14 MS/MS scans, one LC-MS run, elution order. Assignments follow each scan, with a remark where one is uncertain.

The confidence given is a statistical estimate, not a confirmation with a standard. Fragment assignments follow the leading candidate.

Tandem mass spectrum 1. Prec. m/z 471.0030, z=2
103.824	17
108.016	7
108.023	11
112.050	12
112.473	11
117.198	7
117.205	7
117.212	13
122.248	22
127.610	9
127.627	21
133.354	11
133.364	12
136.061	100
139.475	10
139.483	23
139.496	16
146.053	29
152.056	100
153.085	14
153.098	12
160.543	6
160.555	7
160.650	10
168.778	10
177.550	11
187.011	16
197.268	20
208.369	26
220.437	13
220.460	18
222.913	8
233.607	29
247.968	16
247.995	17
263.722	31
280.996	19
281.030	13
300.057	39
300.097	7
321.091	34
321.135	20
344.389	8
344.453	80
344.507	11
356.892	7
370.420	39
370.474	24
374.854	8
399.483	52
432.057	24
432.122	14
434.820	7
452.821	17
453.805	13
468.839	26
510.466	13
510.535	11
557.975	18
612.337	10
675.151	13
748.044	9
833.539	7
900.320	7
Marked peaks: no ion series assigned
Best hit: no peptide assigned
Precursor neutral mass: 939.991 Da

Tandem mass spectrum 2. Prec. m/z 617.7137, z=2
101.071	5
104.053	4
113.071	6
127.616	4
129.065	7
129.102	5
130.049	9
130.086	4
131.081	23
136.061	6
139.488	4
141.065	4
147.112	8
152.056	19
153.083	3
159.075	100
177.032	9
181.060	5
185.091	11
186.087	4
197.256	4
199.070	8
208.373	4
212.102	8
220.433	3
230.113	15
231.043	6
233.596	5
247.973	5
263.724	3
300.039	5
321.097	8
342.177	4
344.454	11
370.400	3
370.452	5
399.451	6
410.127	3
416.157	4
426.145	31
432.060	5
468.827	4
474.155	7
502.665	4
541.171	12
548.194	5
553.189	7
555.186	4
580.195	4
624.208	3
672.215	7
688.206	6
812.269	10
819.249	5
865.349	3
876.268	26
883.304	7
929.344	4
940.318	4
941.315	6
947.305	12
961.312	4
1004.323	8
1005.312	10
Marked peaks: no ion series assigned
Best hit: none found
Precursor neutral mass: 1233.413 Da

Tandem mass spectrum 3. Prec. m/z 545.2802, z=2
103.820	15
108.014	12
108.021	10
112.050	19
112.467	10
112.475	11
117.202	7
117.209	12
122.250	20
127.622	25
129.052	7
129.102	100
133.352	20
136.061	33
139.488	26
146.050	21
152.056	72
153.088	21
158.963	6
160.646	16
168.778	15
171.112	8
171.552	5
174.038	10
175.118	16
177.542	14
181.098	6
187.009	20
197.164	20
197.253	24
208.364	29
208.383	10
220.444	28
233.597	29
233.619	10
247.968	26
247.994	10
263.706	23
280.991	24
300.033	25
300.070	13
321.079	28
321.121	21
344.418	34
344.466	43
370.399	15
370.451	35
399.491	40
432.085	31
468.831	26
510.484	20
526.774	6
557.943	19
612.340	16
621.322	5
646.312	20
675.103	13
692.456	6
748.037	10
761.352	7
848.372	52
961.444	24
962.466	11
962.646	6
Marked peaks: 175.12 (y1 +R), 961.44 (y7)
Best hit: KPSTEWWR
Assignment confidence: very low, 25%
Close rivals: other (moderate, 75%)
Precursor neutral mass: 1088.546 Da

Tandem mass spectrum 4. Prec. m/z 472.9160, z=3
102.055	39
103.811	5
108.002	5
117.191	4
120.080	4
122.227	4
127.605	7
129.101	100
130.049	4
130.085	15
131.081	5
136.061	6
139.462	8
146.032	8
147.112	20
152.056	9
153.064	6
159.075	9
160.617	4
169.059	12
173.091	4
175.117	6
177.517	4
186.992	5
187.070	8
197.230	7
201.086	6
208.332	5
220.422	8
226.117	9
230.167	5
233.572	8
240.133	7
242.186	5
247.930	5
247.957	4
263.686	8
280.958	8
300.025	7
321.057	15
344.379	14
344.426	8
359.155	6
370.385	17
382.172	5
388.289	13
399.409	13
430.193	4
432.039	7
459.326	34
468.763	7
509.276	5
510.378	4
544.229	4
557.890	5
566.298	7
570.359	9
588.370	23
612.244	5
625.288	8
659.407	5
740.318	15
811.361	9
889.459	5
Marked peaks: no ion series assigned
Best hit: unassigned
Precursor neutral mass: 1415.726 Da

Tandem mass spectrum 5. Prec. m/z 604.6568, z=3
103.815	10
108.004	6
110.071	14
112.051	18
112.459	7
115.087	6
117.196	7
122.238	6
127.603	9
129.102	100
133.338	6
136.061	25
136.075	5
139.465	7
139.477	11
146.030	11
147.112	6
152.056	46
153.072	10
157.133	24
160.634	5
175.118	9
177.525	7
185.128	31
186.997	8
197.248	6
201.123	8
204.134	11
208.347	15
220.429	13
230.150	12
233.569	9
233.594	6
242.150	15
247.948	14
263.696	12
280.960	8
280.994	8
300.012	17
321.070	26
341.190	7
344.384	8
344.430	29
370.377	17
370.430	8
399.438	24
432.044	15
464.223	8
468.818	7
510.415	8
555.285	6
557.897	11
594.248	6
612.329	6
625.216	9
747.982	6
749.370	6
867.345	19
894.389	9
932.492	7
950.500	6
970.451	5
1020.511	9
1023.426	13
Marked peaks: no ion series assigned
Best hit: not identified
Precursor neutral mass: 1810.949 Da

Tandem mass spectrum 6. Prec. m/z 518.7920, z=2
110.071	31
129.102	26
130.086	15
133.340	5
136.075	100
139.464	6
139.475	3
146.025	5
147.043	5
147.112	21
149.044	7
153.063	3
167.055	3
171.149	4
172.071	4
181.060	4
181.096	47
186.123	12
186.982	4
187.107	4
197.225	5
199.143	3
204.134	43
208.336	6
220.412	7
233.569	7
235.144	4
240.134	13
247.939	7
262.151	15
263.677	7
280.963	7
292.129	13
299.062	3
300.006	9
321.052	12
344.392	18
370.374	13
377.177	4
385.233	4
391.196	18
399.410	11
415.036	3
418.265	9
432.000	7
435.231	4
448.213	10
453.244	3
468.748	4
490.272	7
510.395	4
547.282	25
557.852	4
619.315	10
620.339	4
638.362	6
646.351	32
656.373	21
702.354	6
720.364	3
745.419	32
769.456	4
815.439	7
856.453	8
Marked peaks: no ion series assigned
Best hit: no confident match
Precursor neutral mass: 1035.569 Da

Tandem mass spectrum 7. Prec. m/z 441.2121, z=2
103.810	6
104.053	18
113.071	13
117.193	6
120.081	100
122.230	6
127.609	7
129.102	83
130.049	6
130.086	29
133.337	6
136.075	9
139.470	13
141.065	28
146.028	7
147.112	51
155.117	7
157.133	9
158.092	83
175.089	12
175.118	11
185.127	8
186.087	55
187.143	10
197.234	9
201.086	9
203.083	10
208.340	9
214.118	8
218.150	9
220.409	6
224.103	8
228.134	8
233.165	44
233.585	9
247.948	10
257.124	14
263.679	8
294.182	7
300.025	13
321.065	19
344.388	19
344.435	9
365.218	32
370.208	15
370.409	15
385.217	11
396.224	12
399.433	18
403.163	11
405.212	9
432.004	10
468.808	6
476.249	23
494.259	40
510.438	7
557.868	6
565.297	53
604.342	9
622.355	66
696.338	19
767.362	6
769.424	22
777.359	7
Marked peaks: 175.12 (y1 +R), 565.30 (y4 +KMM), 767.36 (y6 +MA), 158.09 (y1-NH3), 104.05 (Imm-M)
Best hit: GGMAKMMR
Assignment confidence: very low, 25%
Close rivals: GGAMKMMR (very low, 5%); other (moderate, 70%)
Precursor neutral mass: 880.410 Da
Probable co-eluting peptide: LFKEFAK (2+, m/z 441.76): 147.11 (y1), 218.15 (y2), 365.22 (y3), 494.26 (y4), 622.36 (y5), 769.42 (y6)

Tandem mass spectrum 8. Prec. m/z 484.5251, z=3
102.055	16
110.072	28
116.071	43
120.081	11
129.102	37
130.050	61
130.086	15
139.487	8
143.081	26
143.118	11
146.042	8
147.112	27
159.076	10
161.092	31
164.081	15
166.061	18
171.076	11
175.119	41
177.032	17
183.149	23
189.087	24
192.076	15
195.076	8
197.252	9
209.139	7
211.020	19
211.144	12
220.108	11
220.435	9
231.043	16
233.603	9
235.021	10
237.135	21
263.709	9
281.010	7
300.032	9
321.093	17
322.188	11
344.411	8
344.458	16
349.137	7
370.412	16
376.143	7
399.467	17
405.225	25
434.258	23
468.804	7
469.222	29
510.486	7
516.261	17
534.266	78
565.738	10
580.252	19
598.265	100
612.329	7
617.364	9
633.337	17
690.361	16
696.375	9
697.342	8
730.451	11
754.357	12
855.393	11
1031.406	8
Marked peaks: no ion series assigned
Best hit: unknown
Precursor neutral mass: 1450.553 Da

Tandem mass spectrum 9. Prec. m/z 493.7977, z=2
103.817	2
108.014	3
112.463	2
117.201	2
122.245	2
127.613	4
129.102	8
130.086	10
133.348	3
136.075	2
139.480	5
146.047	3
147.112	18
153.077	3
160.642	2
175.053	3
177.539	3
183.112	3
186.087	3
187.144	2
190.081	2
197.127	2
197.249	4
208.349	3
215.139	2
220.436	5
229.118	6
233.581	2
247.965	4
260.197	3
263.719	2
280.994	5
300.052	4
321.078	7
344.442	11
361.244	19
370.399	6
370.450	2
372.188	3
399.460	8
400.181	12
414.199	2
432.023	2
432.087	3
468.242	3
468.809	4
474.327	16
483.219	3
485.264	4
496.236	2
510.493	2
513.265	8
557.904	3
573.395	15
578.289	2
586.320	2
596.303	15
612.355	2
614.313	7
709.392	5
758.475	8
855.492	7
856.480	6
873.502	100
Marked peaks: 147.11 (y1 +K), 260.20 (y2 +I), 474.33 (y4 +TL), 400.18 (b3 +(ac)-TQQ), 513.27 (b4 +I), 614.31 (b5 +T), 129.10 (y1-H2O), 130.09 (y1-NH3), 496.24 (b4-NH3), 596.30 (b5-H2O), 709.39 (b6-H2O), 372.19 (a3), 586.32 (a5)
Best hit: (ac)-TQQITLIK
Assignment confidence: moderate, 75%
Close rivals: other (very low, 25%)
Precursor neutral mass: 985.581 Da

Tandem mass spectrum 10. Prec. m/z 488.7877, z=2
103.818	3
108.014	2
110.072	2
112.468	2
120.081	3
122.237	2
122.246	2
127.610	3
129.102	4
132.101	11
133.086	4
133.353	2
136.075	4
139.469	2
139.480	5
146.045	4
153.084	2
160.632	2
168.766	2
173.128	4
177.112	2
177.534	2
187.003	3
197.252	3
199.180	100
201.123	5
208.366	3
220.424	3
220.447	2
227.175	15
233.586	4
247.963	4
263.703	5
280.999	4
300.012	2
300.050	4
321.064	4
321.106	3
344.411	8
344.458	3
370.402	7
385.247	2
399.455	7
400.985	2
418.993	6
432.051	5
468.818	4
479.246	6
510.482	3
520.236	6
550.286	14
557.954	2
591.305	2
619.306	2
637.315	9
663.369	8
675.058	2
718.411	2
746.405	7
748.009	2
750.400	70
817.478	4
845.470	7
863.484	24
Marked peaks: no ion series assigned
Best hit: no confident match
Precursor neutral mass: 975.561 Da

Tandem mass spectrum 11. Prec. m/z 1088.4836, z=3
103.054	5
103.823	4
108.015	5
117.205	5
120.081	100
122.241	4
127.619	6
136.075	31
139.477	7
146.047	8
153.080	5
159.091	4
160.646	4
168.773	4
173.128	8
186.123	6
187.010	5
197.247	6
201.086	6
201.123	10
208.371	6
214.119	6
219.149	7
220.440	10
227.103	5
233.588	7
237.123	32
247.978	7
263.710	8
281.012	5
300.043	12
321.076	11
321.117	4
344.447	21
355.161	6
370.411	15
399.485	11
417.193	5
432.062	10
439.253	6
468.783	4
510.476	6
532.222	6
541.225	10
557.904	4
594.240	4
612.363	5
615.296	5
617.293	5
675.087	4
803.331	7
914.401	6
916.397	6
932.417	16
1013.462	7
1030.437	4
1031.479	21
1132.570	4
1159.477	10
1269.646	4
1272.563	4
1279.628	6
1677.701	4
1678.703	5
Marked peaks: no ion series assigned
Best hit: unidentified
Precursor neutral mass: 3262.429 Da

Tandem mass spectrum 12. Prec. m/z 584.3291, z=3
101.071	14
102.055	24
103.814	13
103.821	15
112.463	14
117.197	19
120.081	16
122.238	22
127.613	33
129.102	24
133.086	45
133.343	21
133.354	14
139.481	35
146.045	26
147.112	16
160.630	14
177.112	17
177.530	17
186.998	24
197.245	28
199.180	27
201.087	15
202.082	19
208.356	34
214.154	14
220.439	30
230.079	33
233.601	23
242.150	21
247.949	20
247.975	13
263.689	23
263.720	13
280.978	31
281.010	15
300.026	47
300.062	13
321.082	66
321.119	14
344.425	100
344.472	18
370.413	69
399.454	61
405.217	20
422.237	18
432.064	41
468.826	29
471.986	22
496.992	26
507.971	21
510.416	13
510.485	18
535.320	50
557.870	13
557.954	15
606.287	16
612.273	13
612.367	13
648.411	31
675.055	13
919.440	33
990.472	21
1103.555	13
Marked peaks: no ion series assigned
Best hit: unassigned
Precursor neutral mass: 1749.965 Da

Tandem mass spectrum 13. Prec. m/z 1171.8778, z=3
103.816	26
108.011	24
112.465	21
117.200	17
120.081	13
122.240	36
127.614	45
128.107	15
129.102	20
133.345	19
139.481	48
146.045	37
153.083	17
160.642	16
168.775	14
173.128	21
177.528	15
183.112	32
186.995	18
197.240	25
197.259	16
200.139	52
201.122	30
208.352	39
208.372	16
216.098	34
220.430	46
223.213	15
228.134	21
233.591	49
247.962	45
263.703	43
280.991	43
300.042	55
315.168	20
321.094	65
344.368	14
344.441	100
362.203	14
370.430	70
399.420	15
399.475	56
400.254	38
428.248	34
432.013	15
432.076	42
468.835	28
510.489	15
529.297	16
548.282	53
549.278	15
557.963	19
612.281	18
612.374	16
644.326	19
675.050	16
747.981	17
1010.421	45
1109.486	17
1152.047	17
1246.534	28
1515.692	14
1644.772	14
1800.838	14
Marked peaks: 362.20 (y3 +TNK), 548.28 (y4 +W), 1010.42 (y8), 1109.49 (y9 +V), 1246.53 (y10 +H), 1644.77 (y14), 1800.84 (y16 +GV), 201.12 (b2 +VT), 315.17 (b3 +N), 428.25 (b4 +L), 529.30 (b5 +T), 644.33 (b6 +D), 129.10 (y1-H2O), 183.11 (b2-H2O), 173.13 (a2), 400.25 (a4), 120.08 (Imm-F)
Best hit: VTNLTDYGCFVEIEEGVEGLVHVSEMDWTNK
Assignment confidence: high, 90%
Close rivals: -
Mass error: -0.0 ppm | Backbone bonds with an ion: 12 of 30 | Precursor neutral mass: 3512.612 Da

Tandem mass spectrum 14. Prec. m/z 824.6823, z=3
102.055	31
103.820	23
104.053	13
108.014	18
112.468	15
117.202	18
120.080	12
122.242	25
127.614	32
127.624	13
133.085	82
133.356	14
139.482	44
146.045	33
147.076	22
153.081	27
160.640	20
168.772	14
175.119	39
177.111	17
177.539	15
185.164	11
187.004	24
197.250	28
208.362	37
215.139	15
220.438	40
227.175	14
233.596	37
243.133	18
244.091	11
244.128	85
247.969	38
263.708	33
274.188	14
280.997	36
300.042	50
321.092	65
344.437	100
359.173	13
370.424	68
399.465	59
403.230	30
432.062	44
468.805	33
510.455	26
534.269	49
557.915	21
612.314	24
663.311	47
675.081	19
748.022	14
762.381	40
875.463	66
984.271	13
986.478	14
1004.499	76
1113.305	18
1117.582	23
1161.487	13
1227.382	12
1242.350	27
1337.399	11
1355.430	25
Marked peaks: no ion series assigned
Best hit: no peptide assigned
Precursor neutral mass: 2471.025 Da

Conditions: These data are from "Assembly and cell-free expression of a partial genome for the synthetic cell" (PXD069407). Recorded for this sample: material: cell-free expression reaction (PURE system); time: 16 h at 37 °C; extract: tryptic digest. Cleaved with trypsin. Tandem mass spectra were obtained on Q Exactive.